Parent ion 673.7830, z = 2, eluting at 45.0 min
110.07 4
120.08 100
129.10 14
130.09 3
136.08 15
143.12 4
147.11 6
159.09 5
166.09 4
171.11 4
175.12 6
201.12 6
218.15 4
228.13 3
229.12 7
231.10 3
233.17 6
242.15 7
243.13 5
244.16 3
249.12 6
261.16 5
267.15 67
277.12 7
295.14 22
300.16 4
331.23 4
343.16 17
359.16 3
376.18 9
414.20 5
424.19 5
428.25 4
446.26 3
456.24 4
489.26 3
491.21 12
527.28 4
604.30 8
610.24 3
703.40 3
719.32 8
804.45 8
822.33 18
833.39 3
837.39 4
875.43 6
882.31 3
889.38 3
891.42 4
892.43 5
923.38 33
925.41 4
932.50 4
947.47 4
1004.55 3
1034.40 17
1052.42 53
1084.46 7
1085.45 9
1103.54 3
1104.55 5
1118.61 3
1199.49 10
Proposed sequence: FFETCDLDNDK
Est. probability: 0.99
Alternative assignments: none in contention
Modifications: none
Elemental formula: C58H83N13O22S
Explained intensity: 71%
Measured neutral mass: 1345.551 Da
Order taken from the database: N9-D10
Matched peaks: immonium F = 120.08, a2 = 267.15, y9 = 1052.42, y8 = 923.38, b2 = 295.14, y7 = 822.33, LDN internal = 343.16, y9-H2O = 1034.40, y1-H2O = 129.10, y4 = 491.21, y10 = 1199.49, y3 = 376.18, y6 = 719.32, y5 = 604.30, DL internal = 229.12, FE internal = 277.12, y1 = 147.11, FE-CO internal = 249.12, DL-CO internal = 201.12, b3 = 424.19, ET internal = 231.10, y1-NH3 = 130.09, y3-NH3 = 359.16, b5-H2O = 610.24

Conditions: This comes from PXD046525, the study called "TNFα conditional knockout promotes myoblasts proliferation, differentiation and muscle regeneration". The biological source of the sample is Mus musculus. The study asks how loss of TNFα in muscle affects myoblast differentiation and which proteins in the TNFα pathway change. Primary myoblasts from floxed control and TNFα conditional knockout mice were differentiated for 2 days, and their nuclear and cytoplasmic proteins were profiled separately. The sample: material: primary myoblasts; genotype: floxed control (Tnf flox); time: 2 days differentiation; extract: cytoplasmic protein fraction. Cleaved with trypsin. Instrument: Orbitrap Exploris 480 (fragmentation by HCD).